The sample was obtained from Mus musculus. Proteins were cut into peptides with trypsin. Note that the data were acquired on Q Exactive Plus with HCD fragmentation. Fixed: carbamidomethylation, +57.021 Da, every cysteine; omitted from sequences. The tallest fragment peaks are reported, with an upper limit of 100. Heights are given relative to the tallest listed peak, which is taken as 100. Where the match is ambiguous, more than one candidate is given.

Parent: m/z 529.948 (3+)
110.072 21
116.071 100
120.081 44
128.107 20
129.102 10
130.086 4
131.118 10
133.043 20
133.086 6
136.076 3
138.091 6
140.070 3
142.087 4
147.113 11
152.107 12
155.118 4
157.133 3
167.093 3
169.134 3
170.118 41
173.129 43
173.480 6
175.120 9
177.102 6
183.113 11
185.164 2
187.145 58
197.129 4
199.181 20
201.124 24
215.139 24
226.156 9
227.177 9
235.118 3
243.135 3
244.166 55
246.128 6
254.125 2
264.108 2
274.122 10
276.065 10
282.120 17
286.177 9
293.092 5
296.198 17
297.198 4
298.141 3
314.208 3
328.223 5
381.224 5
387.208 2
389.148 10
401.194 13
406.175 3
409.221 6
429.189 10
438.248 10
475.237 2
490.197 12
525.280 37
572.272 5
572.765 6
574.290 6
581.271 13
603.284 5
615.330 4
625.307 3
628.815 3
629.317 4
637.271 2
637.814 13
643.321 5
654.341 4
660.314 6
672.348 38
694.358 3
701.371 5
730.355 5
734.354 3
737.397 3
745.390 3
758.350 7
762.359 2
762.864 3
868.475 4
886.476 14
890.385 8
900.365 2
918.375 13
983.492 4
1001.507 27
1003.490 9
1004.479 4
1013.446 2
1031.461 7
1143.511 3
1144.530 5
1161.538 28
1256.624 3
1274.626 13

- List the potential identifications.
  VTILCDK[hydroxyisobutyryl]FSGHPK, probability 90%

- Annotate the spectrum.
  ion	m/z
int TI-CO	187.145
y2	244.166
F immonium	120.081
a2	173.129
y6	672.348
y5	525.280
y9	1161.538
y8	1001.507
b2	201.124
int TI	215.139
H immonium	110.072
C(cam) immonium	133.043
int IL-CO	199.181
b3-H2O	296.198
int SGH	282.120
y7	886.476
y10	1274.626
y10²⁺	637.814
y9²⁺	581.271
int CDK[hydroxyisobutyryl]	490.197
y1	147.113
b2-H2O	183.113
y1-H2O	129.102
int LC	274.122
int FSGH	429.189
y4	438.248
int LCD	389.148
int CD	276.065
y2-H2O	226.156
int IL	227.177
int LC-CO	246.128
y9-NH3²⁺	572.765
int LCDK[hydroxyisobutyryl]	603.284
int TIL	328.223
y3	381.224
y9-H2O²⁺	572.272
y1-NH3	130.086
y10-H2O²⁺ M+1	629.317
y7-H2O	868.475
y8-H2O	983.492
y6-H2O	654.341
int TI-H2O	197.129
y10-H2O²⁺	628.815
b3	314.208
int HP	235.118
y11²⁺	694.358
int ILC	387.208
int SGH-H2O	264.108
int CDK[hydroxyisobutyryl]F	637.271

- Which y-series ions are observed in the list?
  y1, y2, y3, y4, y5, y6, y7, y8, y9, y10 and y11.

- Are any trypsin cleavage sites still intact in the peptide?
  There are none.

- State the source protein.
  Polyadenylate-binding protein 2 (Pabpn1, Q8CCS6), residues 197 to 209; number of other genes with the same peptide: 2.